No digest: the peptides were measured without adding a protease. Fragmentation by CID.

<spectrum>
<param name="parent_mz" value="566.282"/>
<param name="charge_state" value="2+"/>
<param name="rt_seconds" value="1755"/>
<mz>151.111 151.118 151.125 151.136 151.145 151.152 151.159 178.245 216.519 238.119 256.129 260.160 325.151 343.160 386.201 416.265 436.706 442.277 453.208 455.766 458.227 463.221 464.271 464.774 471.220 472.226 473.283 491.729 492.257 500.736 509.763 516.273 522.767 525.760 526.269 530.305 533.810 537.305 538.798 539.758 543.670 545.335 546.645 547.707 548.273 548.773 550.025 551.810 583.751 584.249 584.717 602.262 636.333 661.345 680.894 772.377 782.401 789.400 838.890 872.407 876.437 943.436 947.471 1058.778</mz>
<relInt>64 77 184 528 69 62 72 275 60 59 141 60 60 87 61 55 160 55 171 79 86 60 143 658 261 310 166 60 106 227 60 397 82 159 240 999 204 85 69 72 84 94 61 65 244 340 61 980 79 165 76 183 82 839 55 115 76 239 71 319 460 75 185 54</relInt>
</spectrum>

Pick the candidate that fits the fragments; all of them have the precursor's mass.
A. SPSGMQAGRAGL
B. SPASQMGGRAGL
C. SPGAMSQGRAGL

SPASQMGGRAGL, candidate B.

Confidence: near certain, 99%
Explained peaks: [(260.16, "y3"), (416.27, "y4"), (473.28, "y5"), (530.31, "y6"), (661.35, "y7"), (789.40, "y8"), (876.44, "y9"), (947.47, "y10"), (522.77, "y11^2"), (256.13, "b3"), (343.16, "b4"), (471.22, "b5"), (602.26, "b6"), (872.41, "b9"), (436.71, "b9^2"), (943.44, "b10"), (472.23, "b10^2"), (500.74, "b11^2"), (772.38, "y8-NH3"), (238.12, "b3-H2O"), (325.15, "b4-H2O"), (453.21, "b5-H2O"), (584.25, "b6-H2O"), (463.22, "b10-H2O^2"), (491.73, "b11-H2O^2")]